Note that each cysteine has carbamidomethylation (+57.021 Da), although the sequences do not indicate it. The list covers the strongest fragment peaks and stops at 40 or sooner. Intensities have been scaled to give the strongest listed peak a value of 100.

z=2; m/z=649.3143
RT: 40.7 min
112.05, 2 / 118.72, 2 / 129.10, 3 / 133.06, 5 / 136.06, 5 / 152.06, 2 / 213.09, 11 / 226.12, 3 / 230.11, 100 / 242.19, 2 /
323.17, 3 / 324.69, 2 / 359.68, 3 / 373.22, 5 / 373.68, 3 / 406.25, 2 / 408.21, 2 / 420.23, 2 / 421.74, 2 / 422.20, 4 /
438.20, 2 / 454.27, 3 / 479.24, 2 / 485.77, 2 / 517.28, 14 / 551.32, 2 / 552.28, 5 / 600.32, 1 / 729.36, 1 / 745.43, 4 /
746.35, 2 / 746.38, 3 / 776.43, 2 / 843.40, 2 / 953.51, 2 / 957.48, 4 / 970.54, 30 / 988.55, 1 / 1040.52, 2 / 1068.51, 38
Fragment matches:
- y1 +N, 133.06
- y2 +P, 230.11
- y5 +PPQ, 552.28
- y7 +PP, 746.38
- b2 +LK, 242.19
- b6, 746.35
- b6++, 373.68
- b7 +P, 843.40
- b7++, 422.20
- b9 +PQ, 1068.51
- y2-NH3, 213.09
- y4-NH3, 438.20
- y7-NH3, 729.36
- b4-H3PO4, 454.27
- b5-H3PO4, 551.32
- b6-H3PO4++, 324.69
- b7-H3PO4, 745.43
- b7-H3PO4++, 373.22
- b8-H3PO4++, 421.74
- b9-H3PO4, 970.54
- b9-H3PO4++, 485.77
- a9, 1040.52
- int(PQ), 226.12
- int(PPQ), 323.17
- int(PPPQ), 420.23
- int(PPPPQ), 517.28
Candidate sequences:
1. LKET(ph)PPPPQPN (99%)
Mods: phosphorylation on T4
Elemental formula: C55H89N14O20P
Theoretical neutral mass: 1296.6115 Da
Precursor error: +1.9 ppm
From protein: Ras-related protein Rab-3C (RAB3C, Q96E17)
Protein's organism: Homo sapiens
Termini: one end was not made by the enzyme

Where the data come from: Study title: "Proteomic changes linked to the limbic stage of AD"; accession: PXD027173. The biological material was derived from Homo sapiens. Conditions of this sample: material: brain tissue, hippocampal formation; clinical group: Alzheimer's disease (Braak stage III-IV); extract: Fe(III)-IMAC phosphopeptide enrichment. The digesting enzyme was trypsin. Fragmentation was carried out by HCD, with Q Exactive HF as the instrument.